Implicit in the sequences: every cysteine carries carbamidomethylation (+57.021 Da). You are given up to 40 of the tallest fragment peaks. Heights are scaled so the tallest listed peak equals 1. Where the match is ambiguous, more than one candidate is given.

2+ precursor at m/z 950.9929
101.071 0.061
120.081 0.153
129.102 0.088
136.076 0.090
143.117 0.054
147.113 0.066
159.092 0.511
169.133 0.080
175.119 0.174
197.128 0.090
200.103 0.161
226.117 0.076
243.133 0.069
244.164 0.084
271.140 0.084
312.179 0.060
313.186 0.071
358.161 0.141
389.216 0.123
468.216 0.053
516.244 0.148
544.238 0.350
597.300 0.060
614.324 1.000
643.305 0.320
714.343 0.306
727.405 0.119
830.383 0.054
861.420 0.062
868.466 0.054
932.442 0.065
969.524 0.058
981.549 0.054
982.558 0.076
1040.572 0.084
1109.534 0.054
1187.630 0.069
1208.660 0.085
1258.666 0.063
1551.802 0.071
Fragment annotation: y1+ 147.113, y3+ 389.216, y5+ 614.324, y6+ 727.405, y8+ 969.524, y9+ 1040.572, y10+ 1187.630, y11+ 1258.666, b2+ 243.133, b3+ 358.161, b4+ 544.238, b5+ 643.305, b6+ 714.343, b7+ 861.420, b8+ 932.442, y1-H2O+ 129.102, y5-NH3+ 597.300, a4+ 516.244, int. PQ 226.117, int. PQNQ 468.216, immonium Q 101.071, immonium F 120.081, immonium W 159.092
Likeliest peptide: (fo)-TIDWVAFAEIIPQNQK
Match probability: 90%
Elemental formula: C88H133N21O26; Calculated mass: 1899.9731 Da; Cleavages seen: 11 of 15; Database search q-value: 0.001; Protein match: ATP synthase peripheral stalk subunit d, mitochondrial (ATP5PD, O75947); Protein's organism: Homo sapiens; Order taken from the database: T1-I2, E9-I10, P12-Q13, N14-Q15

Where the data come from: The sample originates from Homo sapiens. Recorded for this sample: strain: VCaP; material: prostate cancer cell line. The proteins had been digested by trypsin. The peptide ions were fragmented by HCD; the mass spectrometer was Q Exactive Plus.